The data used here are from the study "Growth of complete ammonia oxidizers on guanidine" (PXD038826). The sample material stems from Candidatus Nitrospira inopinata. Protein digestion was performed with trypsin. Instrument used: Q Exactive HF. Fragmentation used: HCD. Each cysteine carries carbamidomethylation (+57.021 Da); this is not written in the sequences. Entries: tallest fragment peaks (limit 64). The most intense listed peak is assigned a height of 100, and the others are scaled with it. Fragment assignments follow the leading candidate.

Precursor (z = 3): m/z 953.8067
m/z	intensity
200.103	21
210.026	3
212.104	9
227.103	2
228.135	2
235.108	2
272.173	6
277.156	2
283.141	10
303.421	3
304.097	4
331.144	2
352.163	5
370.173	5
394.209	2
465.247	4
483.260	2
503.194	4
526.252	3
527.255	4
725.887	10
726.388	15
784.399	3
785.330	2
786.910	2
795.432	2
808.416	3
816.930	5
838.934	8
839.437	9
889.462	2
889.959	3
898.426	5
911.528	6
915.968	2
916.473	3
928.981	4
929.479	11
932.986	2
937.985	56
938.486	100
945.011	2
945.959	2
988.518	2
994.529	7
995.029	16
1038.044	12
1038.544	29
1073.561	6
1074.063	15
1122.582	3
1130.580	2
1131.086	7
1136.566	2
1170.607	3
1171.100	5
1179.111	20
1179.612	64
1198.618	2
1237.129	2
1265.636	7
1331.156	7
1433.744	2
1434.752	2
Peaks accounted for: y8 (898.426) | y13++ (725.887) | y15++ (838.934) | y16++ (889.462) | y17++ (937.985) | y18++ (994.529) | y19++ (1038.044) | y20++ (1073.561) | y21++ (1130.580) | y22++ (1179.111) | b2 (200.103) | b3 (331.144) | b5 (503.194) | b8 (785.330) | y13-NH3 (1433.744) | y17-H2O++ (928.981) | y17-NH3++ (929.479) | y22-NH3++ (1170.607) | internal PNA (283.141) | internal MGD (304.097) | internal PNAS (370.173) | internal PNASI (483.260) | y13++ 13C (726.388) | y15++ 13C (839.437) | y16++ 13C (889.959) | y17++ 13C (938.486) | y18++ 13C (995.029) | y19++ 13C (1038.544) | y20++ 13C (1074.063) | y22-NH3++ 13C (1171.100) | y13-NH3 13C (1434.752)
Sequences that fit: {"AQMGDPNASIPTPEPVISRPMFGSFGR": "strong"}
Mods: none
Theoretical neutral mass: 2858.3844 Da
Error: +4.9 ppm
Share of listed intensity explained: 69%
Backbone bonds with an ion: 12 of 26
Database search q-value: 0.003
Organism: Candidatus Nitrospira
Observed mass: 2858.398 Da
Cleavage: one end was not made by the enzyme
Order not shown by the fragments: A1-Q2, G4-D5, P13-E14, P15-R19, P20-R27